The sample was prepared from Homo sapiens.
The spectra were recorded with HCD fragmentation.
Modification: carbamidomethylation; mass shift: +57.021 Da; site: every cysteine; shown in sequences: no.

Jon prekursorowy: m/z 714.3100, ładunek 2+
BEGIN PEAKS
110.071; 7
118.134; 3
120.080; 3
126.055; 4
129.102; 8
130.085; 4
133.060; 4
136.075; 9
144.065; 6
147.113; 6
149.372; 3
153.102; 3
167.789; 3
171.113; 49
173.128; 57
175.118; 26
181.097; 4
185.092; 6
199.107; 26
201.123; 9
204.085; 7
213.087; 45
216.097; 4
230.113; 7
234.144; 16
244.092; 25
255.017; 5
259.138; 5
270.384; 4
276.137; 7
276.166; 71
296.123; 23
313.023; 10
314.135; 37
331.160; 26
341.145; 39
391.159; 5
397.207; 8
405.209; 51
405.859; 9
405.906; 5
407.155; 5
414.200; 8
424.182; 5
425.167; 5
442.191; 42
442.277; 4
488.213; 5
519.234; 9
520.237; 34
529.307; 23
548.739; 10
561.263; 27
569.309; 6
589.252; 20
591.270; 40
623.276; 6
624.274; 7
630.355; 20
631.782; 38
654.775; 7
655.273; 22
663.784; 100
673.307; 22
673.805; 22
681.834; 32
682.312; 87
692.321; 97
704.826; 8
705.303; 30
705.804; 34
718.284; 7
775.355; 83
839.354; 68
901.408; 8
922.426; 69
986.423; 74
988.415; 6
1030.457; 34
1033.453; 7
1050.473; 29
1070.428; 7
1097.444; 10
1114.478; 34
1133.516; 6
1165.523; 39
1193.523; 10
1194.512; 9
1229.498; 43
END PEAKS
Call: TPDQFM[Oxidation]TADETR
Match probability: 99%
PTMs: oxidation on M6
Calculated mass: 1426.6035 Da
Share of listed intensity explained: 72%
From protein: CD44 antigen (CD44, P16070)
Species: Homo sapiens
Order taken from the database: none
What each peak is: 663.784: y11++, 692.321: y6, 682.312: precursor-CH4SO++, 775.355: y7-CH4SO, 986.423: y8, 276.166: y2, 922.426: y8-CH4SO, 839.354: y7, 405.209: y3, 171.113: a2, 213.087: int(PD), 1229.498: y10, 442.191: b4, 591.270: y5, 341.145: int(PDQ), 631.782: y11-CH4SO++, 314.135: b3, 705.804: precursor-H2O++ iso1, 1114.478: y9, 520.237: y4, 705.303: precursor-H2O++, 561.263: a5, 175.118: y1, 199.107: b2, 244.092: int(DQ), 296.123: b3-H2O, 655.273: y11-NH3++, 589.252: b5, 1097.444: y9-NH3, 548.739: y9-H2O++, 414.200: a4, 654.775: y11-H2O++, 718.284: b6-H2O, 185.092: int(PD-CO), 424.182: b4-H2O, 488.213: int(PDQF), 425.167: b4-NH3, 391.159: int(DQF), 259.138: y2-NH3, 216.097: int(DQ-CO), 181.097: b2-H2O, 120.080: F immonium